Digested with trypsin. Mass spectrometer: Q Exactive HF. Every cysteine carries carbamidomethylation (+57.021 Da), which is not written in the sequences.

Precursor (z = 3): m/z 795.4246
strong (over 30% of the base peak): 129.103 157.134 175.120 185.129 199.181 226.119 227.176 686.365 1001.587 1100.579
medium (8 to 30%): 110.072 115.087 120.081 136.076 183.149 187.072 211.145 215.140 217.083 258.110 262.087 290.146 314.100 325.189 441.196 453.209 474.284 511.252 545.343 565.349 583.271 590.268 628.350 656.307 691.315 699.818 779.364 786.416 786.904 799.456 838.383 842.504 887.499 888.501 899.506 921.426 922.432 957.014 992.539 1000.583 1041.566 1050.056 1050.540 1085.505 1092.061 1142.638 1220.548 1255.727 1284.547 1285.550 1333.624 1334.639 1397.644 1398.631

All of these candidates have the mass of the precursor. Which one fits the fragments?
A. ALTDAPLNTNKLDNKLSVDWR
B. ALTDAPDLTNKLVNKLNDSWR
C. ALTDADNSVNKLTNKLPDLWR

C = ALTDADNSVNKLTNKLPDLWR.

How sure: high
Identified fragments: 175.120 [y1], 474.284 [y3], 686.365 [y5], 799.456 [y6], 1142.638 [y9], 1255.727 [y10], 899.506 [y15^2], 957.014 [y16^2], 992.539 [y17^2], 1050.056 [y18^2], 1100.579 [y19^2], 185.129 [b2], 1092.061 [y19-17^2], 157.134 [a2]